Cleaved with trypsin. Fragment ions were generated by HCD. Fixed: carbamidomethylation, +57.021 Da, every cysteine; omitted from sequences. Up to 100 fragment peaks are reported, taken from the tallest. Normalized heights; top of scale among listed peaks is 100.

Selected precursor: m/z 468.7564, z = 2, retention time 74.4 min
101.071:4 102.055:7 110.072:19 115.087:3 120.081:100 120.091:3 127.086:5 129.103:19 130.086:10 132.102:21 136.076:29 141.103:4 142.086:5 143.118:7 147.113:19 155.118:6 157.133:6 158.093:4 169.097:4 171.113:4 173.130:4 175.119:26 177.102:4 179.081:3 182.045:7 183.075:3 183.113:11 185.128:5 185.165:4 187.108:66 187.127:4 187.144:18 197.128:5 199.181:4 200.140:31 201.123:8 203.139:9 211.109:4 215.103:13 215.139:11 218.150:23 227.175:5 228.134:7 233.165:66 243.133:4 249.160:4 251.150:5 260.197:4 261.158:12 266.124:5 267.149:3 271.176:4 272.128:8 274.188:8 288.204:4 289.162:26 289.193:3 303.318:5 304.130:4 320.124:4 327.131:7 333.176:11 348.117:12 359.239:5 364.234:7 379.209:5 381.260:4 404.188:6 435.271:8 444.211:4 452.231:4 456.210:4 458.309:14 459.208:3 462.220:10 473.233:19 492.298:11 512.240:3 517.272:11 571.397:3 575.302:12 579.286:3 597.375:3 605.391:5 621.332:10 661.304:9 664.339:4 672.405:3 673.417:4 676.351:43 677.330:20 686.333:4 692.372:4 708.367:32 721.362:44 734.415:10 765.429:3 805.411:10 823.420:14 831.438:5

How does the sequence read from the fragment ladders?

For precursor m/z 468.7564 and charge 2+: neutral mass 935.498 Da.

y series, C-terminal end first, starting from the mass of water plus a proton (19.018):
y1 147.113: +128.095 = K
y2 218.150: +71.037 = A
y3 333.176: +115.026 = D
y4 462.220: +129.044 = E
y5 575.302: +113.082 = L/I
y6 676.351: +101.049 = T
y7 823.420: +147.069 = F
From the end of the y ladder to the whole peptide (MH+): 113.09 = L/I

LFTLEDAK is the matched peptide, and its calculated mass is 935.496 Da. The mass differences alone cannot distinguish L from I.

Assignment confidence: confident
Assigned peaks: {"147.11": "y_1", "218.15": "y_2", "333.18": "y_3", "462.22": "y_4", "575.30": "y_5", "676.35": "y_6", "823.42": "y_7", "261.16": "b_2", "129.10": "y_1-H2O", "130.09": "y_1-NH3", "200.14": "y_2-H2O", "201.12": "y_2-NH3", "444.21": "y_4-H2O", "805.41": "y_7-H2O", "233.17": "a_2", "459.21": "TLED internal", "102.06": "immonium E", "120.08": "immonium F"}